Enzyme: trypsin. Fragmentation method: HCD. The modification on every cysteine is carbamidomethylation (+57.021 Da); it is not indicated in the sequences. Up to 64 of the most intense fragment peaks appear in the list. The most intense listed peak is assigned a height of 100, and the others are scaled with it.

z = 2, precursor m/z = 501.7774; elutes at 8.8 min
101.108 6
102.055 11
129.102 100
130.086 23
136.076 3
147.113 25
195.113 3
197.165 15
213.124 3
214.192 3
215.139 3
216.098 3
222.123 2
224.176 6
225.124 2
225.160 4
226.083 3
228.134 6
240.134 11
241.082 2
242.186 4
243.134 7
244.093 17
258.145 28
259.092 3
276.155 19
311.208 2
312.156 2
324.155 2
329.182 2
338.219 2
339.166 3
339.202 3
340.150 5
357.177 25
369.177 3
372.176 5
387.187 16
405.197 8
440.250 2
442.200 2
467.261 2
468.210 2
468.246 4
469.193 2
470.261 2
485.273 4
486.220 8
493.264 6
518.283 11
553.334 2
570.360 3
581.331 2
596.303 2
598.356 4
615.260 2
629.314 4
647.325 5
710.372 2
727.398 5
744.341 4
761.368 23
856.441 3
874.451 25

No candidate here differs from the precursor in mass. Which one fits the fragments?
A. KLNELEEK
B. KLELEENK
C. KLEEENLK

A fits best.

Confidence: confident
Peak identities: 101.108: a1; 102.055: imm E; 129.102: y1-H2O; 130.086: y1-NH3; 147.113: y1; 214.192: a2; 215.139: int(EL-CO); 216.098: int(NE-CO); 224.176: b2-H2O; 225.124: int(EL-H2O); 225.160: b2-NH3; 226.083: int(NE-H2O); 228.134: int(LN); 241.082: int(EE-H2O); 242.186: b2; 243.134: int(EL); 244.093: int(NE); 258.145: y2-H2O; 259.092: int(EE); 276.155: y2; 338.219: b3-H2O; 339.166: int(LNE-H2O); 339.202: b3-NH3; 357.177: int(LNE); 372.176: int(ELE); 387.187: y3-H2O; 405.197: y3; 467.261: b4-H2O; 468.246: b4-NH3; 470.261: int(LNEL); 485.273: b4; 486.220: int(NELE); 493.264: parent-NH3²⁺; 518.283: y4; 570.360: a5; 581.331: b5-NH3; 598.356: b5; 629.314: y5-H2O; 647.325: y5; 710.372: b6-NH3; 727.398: b6; 744.341: y6-NH3; 761.368: y6; 856.441: b7; 874.451: y7